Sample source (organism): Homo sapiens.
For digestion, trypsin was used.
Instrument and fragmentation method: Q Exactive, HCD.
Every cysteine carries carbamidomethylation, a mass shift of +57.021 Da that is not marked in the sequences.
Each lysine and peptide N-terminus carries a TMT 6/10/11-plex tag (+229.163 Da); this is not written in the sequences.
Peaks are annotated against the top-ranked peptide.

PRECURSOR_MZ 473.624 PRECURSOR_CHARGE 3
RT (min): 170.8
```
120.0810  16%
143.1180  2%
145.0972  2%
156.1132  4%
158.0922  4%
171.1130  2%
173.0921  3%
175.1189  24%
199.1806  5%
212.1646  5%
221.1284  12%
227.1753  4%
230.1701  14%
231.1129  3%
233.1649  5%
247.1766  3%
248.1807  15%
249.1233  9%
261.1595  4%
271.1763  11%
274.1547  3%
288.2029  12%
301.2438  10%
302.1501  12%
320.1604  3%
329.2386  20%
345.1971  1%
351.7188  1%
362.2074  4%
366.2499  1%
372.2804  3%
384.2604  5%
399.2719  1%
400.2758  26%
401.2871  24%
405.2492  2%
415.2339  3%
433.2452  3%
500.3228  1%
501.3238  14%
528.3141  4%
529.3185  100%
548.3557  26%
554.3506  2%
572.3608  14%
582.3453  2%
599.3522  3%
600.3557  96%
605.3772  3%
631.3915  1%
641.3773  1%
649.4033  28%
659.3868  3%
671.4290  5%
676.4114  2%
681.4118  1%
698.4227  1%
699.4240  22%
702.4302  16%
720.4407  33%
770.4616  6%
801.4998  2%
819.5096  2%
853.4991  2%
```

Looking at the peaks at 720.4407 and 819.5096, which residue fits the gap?
The peaks are 99.0689 apart, matching valine (V) with residue mass 99.0684.

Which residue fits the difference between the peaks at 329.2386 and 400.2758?
It works out to 71.0372, which fits alanine (A) (residue mass 71.0371).

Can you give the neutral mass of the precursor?
Using (m/z − 1.00728) × 3, the mass is 1417.850 Da.

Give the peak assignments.
y1 175.1189, y2 288.2029, y3 401.2871, y4 548.3557, y5 649.4033, y6 720.4407, y7 819.5096, b1 329.2386, b2 400.2758, b3 529.3185, b4 600.3557, b5 699.4240, b6 770.4616, y1-NH3 158.0922, y2-NH3 271.1763, y3-NH3 384.2604, y5-H2O 631.3915, y6-H2O 702.4302, y6-H2O++ 351.7188, y7-H2O 801.4998, b4-H2O 582.3453, b5-H2O 681.4118, b7-H2O 853.4991, a1 301.2438, a2 372.2804, a3 501.3238, a4 572.3608, a5 671.4290, internal-AV-CO 143.1180, internal-AT-CO 145.0972, internal-AV 171.1130, internal-AT 173.0921, internal-LI-CO 199.1806, internal-TF-CO 221.1284, internal-LI 227.1753, internal-TF-H2O 231.1129, internal-FL-CO 233.1649, internal-TF 249.1233, internal-FL 261.1595, internal-ATF-H2O 302.1501, internal-ATF 320.1604, internal-TFL 362.2074, internal-ATFL 433.2452, immonium F 120.0810, intact tag 230.1701

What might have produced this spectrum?
VAEAVATFLIR (99%)

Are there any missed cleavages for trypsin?
It has none.